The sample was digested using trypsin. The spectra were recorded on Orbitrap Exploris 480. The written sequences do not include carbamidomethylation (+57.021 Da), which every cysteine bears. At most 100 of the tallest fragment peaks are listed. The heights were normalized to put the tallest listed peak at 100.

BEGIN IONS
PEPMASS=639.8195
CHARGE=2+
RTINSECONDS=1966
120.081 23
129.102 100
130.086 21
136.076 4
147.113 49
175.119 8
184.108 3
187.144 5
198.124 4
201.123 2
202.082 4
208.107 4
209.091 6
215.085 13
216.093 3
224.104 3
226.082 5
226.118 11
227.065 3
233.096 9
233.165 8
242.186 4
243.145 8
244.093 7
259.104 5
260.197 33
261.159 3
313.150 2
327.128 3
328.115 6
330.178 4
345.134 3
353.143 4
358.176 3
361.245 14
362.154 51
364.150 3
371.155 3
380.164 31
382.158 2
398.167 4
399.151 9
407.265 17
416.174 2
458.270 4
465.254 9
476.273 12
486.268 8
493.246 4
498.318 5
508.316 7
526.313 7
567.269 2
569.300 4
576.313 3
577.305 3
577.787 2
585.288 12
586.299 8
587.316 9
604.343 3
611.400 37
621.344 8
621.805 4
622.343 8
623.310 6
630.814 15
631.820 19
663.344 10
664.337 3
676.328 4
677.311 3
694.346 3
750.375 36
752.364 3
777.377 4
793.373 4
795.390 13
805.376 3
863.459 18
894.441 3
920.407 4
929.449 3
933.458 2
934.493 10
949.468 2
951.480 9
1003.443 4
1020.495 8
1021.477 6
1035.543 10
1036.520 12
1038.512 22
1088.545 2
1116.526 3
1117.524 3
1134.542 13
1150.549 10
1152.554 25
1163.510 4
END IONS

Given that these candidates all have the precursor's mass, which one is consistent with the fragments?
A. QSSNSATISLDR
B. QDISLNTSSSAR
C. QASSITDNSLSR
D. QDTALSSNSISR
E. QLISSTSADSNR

Candidate D. Matching the b and y ions to the spectrum gives 2 for A, 4 for B, 3 for C, 10 for D and 2 for E.

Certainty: very high, 99%
Peak annotations:
  175.119 y1+
  576.313 y5+
  663.344 y6+
  750.375 y7+
  863.459 y8+
  934.493 y9+
  1035.543 y10+
  244.093 b2+
  345.134 b3+
  416.174 b4+
  567.269 y11-NH3++
  226.082 b2-H2O+
  227.065 b2-NH3+
  327.128 b3-H2O+
  328.115 b3-NH3+
  398.167 b4-H2O+
  399.151 b4-NH3+
  630.814 prec-H2O++